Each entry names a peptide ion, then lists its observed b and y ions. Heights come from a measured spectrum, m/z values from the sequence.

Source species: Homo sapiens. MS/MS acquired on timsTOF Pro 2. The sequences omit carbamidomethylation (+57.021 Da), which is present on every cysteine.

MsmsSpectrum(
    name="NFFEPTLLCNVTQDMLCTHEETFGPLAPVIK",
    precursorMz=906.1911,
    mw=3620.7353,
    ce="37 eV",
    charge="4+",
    ions=[(262.1186,969,"b2"),(369.2496,674,"y7++"),(409.1870,1000,"b3"),(456.3181,643,"y4"),(527.3552,628,"y5"),(538.2296,573,"b4"),(635.2824,853,"b5"),(640.4392,449,"y6"),(719.3904,682,"y13++"),(736.3301,550,"b6"),(737.4920,767,"y7"),(794.5134,837,"y8"),(849.4141,426,"b7"),(849.9296,597,"y15++"),(906.4717,604,"y16++"),(941.5818,449,"y9"),(962.4982,77,"b8"),(971.9919,783,"y17++"),(1029.5054,604,"y18++"),(1042.6295,628,"y10"),(1093.5347,930,"y19++"),(1122.5288,504,"b9"),(1144.0585,426,"y20++"),(1171.6721,721,"y11"),(1236.5718,519,"b10"),(1250.6141,488,"y22++"),(1330.6295,434,"y23++")]
)

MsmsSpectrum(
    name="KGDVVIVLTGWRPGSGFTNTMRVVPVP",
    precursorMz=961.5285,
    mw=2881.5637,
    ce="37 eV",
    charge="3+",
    ions=[(411.2602,404,"y4"),(612.3715,231,"b6"),(824.5240,615,"b8"),(925.5717,798,"b9"),(1030.0308,740,"y19++"),(1086.5728,885,"y20++"),(1136.1069,1000,"y21++"),(1168.6725,423,"b11"),(1192.6490,721,"y22++"),(1349.2308,865,"y25++")]
)

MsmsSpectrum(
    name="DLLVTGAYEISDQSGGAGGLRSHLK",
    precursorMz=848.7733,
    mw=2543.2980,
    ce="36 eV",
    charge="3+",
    ions=[(229.1183,239,"b2"),(342.2024,1000,"b3"),(441.2708,386,"b4"),(484.2878,80,"y4"),(498.2909,13,"y10++"),(542.3184,347,"b5"),(599.3399,73,"b6"),(634.3469,193,"y13++"),(640.3889,86,"y5"),(670.3770,195,"b7"),(691.8604,99,"y14++"),(735.3764,213,"y15++"),(791.9185,207,"y16++"),(833.4404,105,"b8"),(856.4398,123,"y17++"),(867.5159,97,"y8"),(937.9714,242,"y18++"),(962.4829,45,"b9"),(973.4899,100,"y19++"),(1002.0007,308,"y20++"),(1052.5245,722,"y21++"),(1052.5959,68,"y11"),(1075.5670,48,"b10"),(1102.0587,424,"y22++"),(1158.6007,202,"y23++"),(1267.6865,67,"y13"),(1469.7455,48,"y15")]
)